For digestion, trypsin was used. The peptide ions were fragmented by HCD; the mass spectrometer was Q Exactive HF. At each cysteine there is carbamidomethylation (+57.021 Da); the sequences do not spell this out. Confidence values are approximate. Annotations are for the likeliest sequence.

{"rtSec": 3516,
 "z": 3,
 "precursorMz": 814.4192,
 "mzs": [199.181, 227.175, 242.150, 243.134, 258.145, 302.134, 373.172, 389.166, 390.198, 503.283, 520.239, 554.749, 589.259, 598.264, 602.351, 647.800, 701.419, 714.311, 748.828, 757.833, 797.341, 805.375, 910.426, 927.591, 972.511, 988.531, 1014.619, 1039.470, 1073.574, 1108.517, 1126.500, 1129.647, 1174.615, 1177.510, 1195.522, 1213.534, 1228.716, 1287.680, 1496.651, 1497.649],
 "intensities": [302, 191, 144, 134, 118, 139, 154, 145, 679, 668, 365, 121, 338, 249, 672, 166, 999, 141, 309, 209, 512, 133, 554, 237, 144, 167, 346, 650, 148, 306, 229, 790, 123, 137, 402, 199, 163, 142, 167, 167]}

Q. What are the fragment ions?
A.
m/z 199.181: int LI-CO
m/z 227.175: int LI
m/z 243.134: int EL
m/z 258.145: y2-H2O
m/z 302.134: int SVD
m/z 373.172: y3-NH3
m/z 389.166: int SSVD
m/z 390.198: y3
m/z 503.283: y4
m/z 520.239: b10²⁺
m/z 554.749: b11-H2O²⁺
m/z 598.264: b12-H2O²⁺
m/z 602.351: y5
m/z 647.800: b13-H2O²⁺
m/z 701.419: y6
m/z 714.311: b14²⁺
m/z 748.828: b15-H2O²⁺
m/z 757.833: b15²⁺
m/z 797.341: b8
m/z 805.375: b16-H2O²⁺
m/z 910.426: b9
m/z 927.591: y8
m/z 1014.619: y9
m/z 1039.470: b10
m/z 1126.500: b11
m/z 1129.647: y10
m/z 1195.522: b12-H2O
m/z 1213.534: b12
m/z 1228.716: y11
m/z 1496.651: b15-H2O
m/z 1497.649: b15-H2O isotope

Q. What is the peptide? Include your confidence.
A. VAEHGSSELESSVDSLIVVLNEK
Match confidence: secure

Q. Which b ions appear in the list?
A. b8, b9, b10, b11, b12, b14 and b15.

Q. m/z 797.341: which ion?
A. Identity of m/z 797.341: b8 - the first 8 residues (VAEHGSSE), charge 1+.

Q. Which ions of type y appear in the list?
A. y3, y4, y5, y6, y8, y9, y10 and y11.

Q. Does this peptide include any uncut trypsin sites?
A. No site was missed.